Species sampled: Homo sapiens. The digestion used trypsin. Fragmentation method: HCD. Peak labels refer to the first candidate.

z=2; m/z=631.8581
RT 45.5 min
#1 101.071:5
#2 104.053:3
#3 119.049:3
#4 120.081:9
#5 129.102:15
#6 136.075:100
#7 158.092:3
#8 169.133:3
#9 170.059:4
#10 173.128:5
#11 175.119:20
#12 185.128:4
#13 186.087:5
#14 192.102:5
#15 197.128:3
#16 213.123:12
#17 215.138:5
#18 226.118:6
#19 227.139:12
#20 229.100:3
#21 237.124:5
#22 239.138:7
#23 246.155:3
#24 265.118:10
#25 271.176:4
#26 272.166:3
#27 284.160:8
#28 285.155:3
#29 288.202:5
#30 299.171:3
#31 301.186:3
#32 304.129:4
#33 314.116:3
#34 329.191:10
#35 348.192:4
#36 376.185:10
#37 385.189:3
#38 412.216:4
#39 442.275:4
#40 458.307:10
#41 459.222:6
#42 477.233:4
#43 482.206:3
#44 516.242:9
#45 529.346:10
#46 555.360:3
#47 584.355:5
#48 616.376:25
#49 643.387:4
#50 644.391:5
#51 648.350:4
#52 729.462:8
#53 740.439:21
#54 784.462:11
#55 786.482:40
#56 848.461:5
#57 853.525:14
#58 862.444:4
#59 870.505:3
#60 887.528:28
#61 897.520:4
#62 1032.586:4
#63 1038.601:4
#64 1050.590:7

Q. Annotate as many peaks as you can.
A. 175.119 y1, 288.202 y2, 458.307 y4, 529.346 y5, 616.376 y6, 729.462 y7, 786.482 y8, 887.528 y9, 1050.590 y10, 213.123 b2, 376.185 b3, 477.233 b4, 158.092 y1-NH3, 271.176 y2-NH3, 870.505 y9-NH3, 1032.586 y10-H2O, 459.222 b4-H2O, 516.242 b5-H2O, 185.128 a2, 348.192 a3, 237.124 internal YT-CO, 265.118 internal YT, 136.075 imm Y

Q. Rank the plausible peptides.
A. [+42.0106]-GIYTGLSAGLLR
Confidence: 99%

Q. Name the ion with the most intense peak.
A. Peak m/z 136.075 -> imm Y: the immonium ion of tyrosine.

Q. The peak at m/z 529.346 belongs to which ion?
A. m/z 529.346 is due to y5, that is, the last 5 residues (AGLLR), charge 1+.

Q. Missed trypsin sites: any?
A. Missed cleavages: none.

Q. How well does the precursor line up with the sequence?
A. The calculated value is m/z 631.8588, and the resulting error is -1.1 ppm.